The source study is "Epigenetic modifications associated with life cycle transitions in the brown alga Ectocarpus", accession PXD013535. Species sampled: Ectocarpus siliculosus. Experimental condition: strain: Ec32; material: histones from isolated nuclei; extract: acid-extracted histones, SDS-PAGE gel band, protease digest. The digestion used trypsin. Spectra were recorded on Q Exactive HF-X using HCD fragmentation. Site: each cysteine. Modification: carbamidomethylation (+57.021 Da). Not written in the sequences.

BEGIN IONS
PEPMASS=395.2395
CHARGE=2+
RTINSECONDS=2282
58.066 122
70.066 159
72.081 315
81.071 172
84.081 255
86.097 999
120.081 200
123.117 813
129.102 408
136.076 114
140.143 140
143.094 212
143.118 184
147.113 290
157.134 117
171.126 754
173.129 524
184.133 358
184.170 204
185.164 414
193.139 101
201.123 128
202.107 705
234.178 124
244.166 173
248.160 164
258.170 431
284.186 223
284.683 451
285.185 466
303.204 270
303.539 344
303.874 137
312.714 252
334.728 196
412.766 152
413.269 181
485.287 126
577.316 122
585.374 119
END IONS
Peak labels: y1 +K 147.11 | y2 +T 248.16 | y5 +TDL 577.32 | y1-H2O 129.10 | a2 185.16 | immonium V 72.08 | immonium K-NH3 84.08 | immonium L/I 86.10
Match: LVTDLTK [tentative]